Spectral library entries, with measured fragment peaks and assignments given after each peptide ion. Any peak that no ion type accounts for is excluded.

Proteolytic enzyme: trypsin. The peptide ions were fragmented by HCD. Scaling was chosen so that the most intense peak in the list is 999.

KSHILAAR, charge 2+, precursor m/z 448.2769
84.0801 304 immonium K-NH3
86.0963 113 immonium L/I
110.0708 295 immonium H
175.1182 377 y1
198.1242 105 b2-H2O
216.1322 110 b2
317.1921 196 y3
340.7129 999 y6++
353.1945 110 b3
384.2297 315 y7++
430.2756 767 y4
439.2716 255 parent-H2O++
466.2736 104 b4
543.3609 878 y5
680.4213 444 y6
767.4505 728 y7
Probability: 99%

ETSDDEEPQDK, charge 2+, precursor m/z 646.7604
129.1019 157 y1-H2O
147.1132 189 y1
203.1026 256 a2
487.2527 999 y4
598.2796 347 y5-H2O
616.2966 339 y5
745.3436 211 y6
975.3927 277 y8
1062.4332 450 y9
Probability: 99%